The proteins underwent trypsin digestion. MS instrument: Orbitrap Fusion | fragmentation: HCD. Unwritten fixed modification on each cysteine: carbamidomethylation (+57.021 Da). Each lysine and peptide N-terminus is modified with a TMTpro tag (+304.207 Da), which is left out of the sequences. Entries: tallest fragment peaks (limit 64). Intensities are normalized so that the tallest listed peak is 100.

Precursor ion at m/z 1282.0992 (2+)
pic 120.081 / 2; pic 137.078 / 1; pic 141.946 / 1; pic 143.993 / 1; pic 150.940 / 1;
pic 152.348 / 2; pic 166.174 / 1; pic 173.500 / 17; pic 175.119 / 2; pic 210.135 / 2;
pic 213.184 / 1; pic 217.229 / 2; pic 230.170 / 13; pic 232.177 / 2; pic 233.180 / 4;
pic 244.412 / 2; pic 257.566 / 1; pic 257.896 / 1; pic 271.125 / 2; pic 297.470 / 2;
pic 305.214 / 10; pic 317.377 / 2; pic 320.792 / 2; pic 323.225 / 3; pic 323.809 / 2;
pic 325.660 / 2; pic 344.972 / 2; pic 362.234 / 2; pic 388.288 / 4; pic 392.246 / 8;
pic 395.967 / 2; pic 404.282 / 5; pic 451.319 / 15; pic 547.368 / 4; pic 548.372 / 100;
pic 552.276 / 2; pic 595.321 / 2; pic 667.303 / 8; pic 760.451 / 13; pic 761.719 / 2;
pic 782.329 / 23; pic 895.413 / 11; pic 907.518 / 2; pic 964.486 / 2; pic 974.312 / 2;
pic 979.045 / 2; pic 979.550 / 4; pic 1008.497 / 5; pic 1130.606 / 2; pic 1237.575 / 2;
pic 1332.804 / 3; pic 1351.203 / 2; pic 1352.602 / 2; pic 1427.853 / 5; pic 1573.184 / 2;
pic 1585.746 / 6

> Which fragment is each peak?
mz,ion
451.319,y1
548.372,y2
760.451,y4
907.518,y5
392.246,b1
552.276,b2
667.303,b3
782.329,b4
895.413,b5
1008.497,b6
1237.575,b8
1352.602,b9
120.081,immonium F
305.214,intact tag

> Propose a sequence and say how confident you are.
SCDDLLNDDCGSFPDPK
Assignment confidence: confident
Lower-ranked matches: none

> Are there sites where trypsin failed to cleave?
The peptide contains none.

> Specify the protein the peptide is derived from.
Sorbin and SH3 domain-containing protein 2 (Sorbs2, O35413), residues 478 to 494.